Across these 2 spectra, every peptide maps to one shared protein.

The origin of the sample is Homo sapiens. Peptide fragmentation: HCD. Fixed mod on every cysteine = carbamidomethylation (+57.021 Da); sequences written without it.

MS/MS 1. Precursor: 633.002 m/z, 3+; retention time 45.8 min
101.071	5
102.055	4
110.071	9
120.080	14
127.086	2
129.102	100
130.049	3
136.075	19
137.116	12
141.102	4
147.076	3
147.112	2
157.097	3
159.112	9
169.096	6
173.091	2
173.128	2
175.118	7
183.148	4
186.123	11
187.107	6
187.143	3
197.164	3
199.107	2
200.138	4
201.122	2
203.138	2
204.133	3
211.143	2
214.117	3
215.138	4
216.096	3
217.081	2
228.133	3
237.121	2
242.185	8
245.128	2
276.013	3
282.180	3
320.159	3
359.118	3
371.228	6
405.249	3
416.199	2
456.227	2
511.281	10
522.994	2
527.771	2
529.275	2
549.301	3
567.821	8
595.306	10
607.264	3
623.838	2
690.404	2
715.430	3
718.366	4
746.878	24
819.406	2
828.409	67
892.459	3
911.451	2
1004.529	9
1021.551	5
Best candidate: IKYGGDEIPFSPYRVR - high
Fragment annotation:
175.118,y1
690.404,y5
1021.551,y8
511.281,y8^2
567.821,y9^2
718.366,y12^2
746.878,y13^2
828.409,y14^2
892.459,y15^2
595.306,y15^3
242.185,b2
405.249,b3
1004.529,y8-NH3
819.406,y14-H2O^2
183.148,int IP-CO
211.143,int IP
245.128,int PF
359.118,int GGDE
102.055,imm(E)
120.080,imm(F)
136.075,imm(Y)

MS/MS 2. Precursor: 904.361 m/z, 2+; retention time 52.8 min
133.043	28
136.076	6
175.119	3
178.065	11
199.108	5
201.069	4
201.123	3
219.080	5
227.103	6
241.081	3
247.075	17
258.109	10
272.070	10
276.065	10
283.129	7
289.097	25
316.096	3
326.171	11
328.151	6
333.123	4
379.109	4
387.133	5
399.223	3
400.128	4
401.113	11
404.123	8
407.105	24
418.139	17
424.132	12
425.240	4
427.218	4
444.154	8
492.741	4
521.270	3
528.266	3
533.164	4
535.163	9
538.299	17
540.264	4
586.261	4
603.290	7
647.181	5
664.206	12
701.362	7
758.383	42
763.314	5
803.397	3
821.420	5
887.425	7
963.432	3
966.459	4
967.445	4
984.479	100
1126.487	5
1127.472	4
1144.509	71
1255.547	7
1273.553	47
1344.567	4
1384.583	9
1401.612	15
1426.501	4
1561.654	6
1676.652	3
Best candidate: MDCQECPEGYRVTY - high
Fragment annotation:
283.129,y2
538.299,y4
701.362,y5
758.383,y6
887.425,y7
984.479,y8
492.741,y8^2
1144.509,y9
1273.553,y10
1401.612,y11
1561.654,y12
247.075,b2
407.105,b3
535.163,b4
664.206,b5
521.270,y4-NH3
966.459,y8-H2O
967.445,y8-NH3
1255.547,y10-H2O
1384.583,y11-NH3
647.181,b5-NH3
219.080,a2
379.109,a3
199.108,int PE-CO
201.123,int VT
227.103,int PE
258.109,int QE
276.065,int DC
289.097,int CQ
387.133,int ECP
400.128,int CQE-H2O
404.123,int DCQ
418.139,int CQE
444.154,int CPEG
533.164,int DCQE
603.290,int PEGYR
133.043,imm(C(cam))
136.076,imm(Y)

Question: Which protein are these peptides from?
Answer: Filamin-A (FLNA, P21333).